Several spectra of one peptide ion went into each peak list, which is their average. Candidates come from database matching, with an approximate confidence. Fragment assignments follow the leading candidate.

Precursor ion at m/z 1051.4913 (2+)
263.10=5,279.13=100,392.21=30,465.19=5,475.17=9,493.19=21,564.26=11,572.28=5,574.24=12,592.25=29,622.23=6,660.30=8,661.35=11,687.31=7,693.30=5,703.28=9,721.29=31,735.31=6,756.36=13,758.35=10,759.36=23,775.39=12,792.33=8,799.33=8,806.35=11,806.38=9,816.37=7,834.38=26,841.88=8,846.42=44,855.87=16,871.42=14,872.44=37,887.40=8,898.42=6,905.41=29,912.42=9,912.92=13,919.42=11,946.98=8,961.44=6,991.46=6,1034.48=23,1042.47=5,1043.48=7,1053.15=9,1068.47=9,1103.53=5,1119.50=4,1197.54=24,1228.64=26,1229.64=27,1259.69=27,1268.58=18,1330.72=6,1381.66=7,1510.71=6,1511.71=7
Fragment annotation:
- y2, 279.13
- y3, 392.21
- y8, 871.42
- y9, 1034.48
- y10, 1197.54
- y11, 1268.58
- y12, 1381.66
- y13, 1510.71
- b2, 263.10
- b4, 493.19
- b5, 592.25
- b6, 721.29
- b7, 834.38
- b8, 905.41
- b9, 1068.47
- b14^2+, 799.33
- b15^2+, 855.87
- b16^2+, 912.42
- b4-H2O, 475.17
- b6-H2O, 703.28
- b7-H2O, 816.37
- b8-H2O, 887.40
- a4, 465.19
- a5, 564.26
- a6, 693.30
- a7, 806.38
- precursor-H2O^2+, 1042.47
- b16^2+ iso1, 912.92
- y13 iso1, 1511.71
Best match: FDTEVELAYYDHGGILPY
P(correct): 99%
Modifications: none; Calculated monoisotopic mass: 2100.9680 Da; Stretches of unproven order: F1-D2, T3-E4, D11-G14, P17-Y18

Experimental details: In terms of species, the sample is from Zea mays. Fragment ions were generated by CID.